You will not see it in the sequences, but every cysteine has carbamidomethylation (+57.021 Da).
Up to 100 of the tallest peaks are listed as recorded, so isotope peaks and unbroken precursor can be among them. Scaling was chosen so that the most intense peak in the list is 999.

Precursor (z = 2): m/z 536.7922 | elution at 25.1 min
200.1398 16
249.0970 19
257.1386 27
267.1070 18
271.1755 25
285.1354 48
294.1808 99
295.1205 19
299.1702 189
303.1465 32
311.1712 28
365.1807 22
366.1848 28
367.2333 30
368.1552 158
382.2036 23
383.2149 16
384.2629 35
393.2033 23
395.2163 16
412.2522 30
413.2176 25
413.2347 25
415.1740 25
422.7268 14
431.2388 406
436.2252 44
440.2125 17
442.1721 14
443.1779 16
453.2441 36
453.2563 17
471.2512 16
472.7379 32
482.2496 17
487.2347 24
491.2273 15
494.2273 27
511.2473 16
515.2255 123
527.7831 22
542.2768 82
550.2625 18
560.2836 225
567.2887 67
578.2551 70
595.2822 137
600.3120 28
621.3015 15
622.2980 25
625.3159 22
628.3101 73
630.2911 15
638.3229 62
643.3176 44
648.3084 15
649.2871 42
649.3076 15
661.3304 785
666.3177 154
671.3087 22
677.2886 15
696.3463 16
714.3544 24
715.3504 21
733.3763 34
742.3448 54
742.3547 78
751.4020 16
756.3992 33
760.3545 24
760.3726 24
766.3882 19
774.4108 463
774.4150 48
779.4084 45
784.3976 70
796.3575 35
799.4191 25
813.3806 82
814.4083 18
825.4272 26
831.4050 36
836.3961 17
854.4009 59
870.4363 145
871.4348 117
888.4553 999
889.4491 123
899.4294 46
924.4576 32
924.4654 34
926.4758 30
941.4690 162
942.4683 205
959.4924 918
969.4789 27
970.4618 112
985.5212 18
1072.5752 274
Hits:
- IANLTEHFK 99%
Modifications: none | Calculated monoisotopic mass: 1071.5713 Da | Intensity explained: 63% | Cleavages seen: 8 of 8 | Species: Caulobacter vibrioides | Neutral mass: 1071.570 Da | Order not shown by the fragments: none
Fragment annotation: 249.10 is int. EH-H2O | 257.14 is int. HF-CO | 267.11 is int. EH | 271.18 is a3 | 285.14 is int. HF | 294.18 is y2 | 299.17 is b3 | 368.16 is int. TEH | 384.26 is a4 | 412.25 is b4 | 431.24 is y3 | 436.23 is y7-NH3 2+ | 471.25 is y8-H2O 2+ | 515.23 is int. TEHF | 527.78 is precursor-H2O 2+ | 542.28 is y4-H2O | 560.28 is y4 | 625.32 is b6-NH3 | 643.32 is y5-H2O | 661.33 is y5 | 756.40 is y6-H2O | 774.42 is y6 | 779.41 is b7 | 870.44 is y7-H2O | 871.43 is y7-H2O iso1 | 888.46 is y7 | 926.48 is b8 | 942.47 is y8-NH3 | 959.49 is y8 | 1072.58 is precursor

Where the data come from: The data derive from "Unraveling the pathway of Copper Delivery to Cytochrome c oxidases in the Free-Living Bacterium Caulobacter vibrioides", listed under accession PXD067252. Sample organism: Caulobacter vibrioides NA1000. Recorded for this sample: strain: NA1000; material: whole cells. Proteolytic enzyme: trypsin. The instrument was timsTOF Pro.